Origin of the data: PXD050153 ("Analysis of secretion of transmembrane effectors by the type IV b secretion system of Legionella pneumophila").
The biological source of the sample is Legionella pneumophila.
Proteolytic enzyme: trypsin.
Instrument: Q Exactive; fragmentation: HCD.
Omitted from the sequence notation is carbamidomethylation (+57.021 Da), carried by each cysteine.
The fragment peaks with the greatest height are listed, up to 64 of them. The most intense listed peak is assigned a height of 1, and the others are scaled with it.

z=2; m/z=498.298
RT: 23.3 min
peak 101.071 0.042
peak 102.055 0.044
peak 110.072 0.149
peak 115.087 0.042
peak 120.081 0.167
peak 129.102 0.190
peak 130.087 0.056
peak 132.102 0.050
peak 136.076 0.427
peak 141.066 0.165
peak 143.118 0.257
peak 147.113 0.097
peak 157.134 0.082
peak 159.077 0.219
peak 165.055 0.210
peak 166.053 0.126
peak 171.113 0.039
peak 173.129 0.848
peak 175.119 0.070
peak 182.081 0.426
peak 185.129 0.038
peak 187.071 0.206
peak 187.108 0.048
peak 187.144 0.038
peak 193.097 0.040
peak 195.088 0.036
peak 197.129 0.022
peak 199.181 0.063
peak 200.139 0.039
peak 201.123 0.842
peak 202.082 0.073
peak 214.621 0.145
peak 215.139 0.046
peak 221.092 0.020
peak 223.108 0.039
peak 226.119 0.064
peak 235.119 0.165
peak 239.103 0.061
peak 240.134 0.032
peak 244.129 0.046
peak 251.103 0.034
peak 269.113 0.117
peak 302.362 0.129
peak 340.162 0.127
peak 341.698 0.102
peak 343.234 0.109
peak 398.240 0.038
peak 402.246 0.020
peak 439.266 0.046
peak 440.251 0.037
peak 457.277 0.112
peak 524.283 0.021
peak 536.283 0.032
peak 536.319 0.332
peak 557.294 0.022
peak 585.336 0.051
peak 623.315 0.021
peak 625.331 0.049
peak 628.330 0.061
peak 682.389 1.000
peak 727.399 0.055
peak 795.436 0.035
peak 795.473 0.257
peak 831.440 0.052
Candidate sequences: {"SIIPQNPVK": "almost certain"}
Modifications: none | Formula: C45H78N12O13 | Matched intensity: 47% | Bond coverage: 6 of 8 | Neutral mass: 994.581 Da | Order not shown by the fragments: S1-I2, P7-V8
Fragment annotation:
peak 101.071 0.042 (imm. Q)
peak 102.055 0.044 (?)
peak 110.072 0.149 (?)
peak 115.087 0.042 (?)
peak 120.081 0.167 (?)
peak 129.102 0.190 (y1-H2O)
peak 130.087 0.056 (y1-NH3)
peak 132.102 0.050 (?)
peak 136.076 0.427 (?)
peak 141.066 0.165 (?)
peak 143.118 0.257 (?)
peak 147.113 0.097 (y1)
peak 157.134 0.082 (?)
peak 159.077 0.219 (?)
peak 165.055 0.210 (?)
peak 166.053 0.126 (?)
peak 171.113 0.039 (?)
peak 173.129 0.848 (a2)
peak 175.119 0.070 (?)
peak 182.081 0.426 (?)
peak 185.129 0.038 (?)
peak 187.071 0.206 (?)
peak 187.108 0.048 (?)
peak 187.144 0.038 (?)
peak 193.097 0.040 (?)
peak 195.088 0.036 (?)
peak 197.129 0.022 (int(PV))
peak 199.181 0.063 (?)
peak 200.139 0.039 (?)
peak 201.123 0.842 (b2)
peak 202.082 0.073 (?)
peak 214.621 0.145 (?)
peak 215.139 0.046 (?)
peak 221.092 0.020 (?)
peak 223.108 0.039 (?)
peak 226.119 0.064 (int(PQ))
peak 235.119 0.165 (?)
peak 239.103 0.061 (?)
peak 240.134 0.032 (?)
peak 244.129 0.046 (?)
peak 251.103 0.034 (?)
peak 269.113 0.117 (?)
peak 302.362 0.129 (?)
peak 340.162 0.127 (int(PQN))
peak 341.698 0.102 (y6++)
peak 343.234 0.109 (y3)
peak 398.240 0.038 (y7++)
peak 402.246 0.020 (?)
peak 439.266 0.046 (y4-H2O)
peak 440.251 0.037 (y4-NH3)
peak 457.277 0.112 (y4)
peak 524.283 0.021 (?)
peak 536.283 0.032 (int(PQNPV))
peak 536.319 0.332 (?)
peak 557.294 0.022 (?)
peak 585.336 0.051 (y5)
peak 623.315 0.021 (?)
peak 625.331 0.049 (?)
peak 628.330 0.061 (?)
peak 682.389 1.000 (y6)
peak 727.399 0.055 (?)
peak 795.436 0.035 (?)
peak 795.473 0.257 (y7)
peak 831.440 0.052 (?)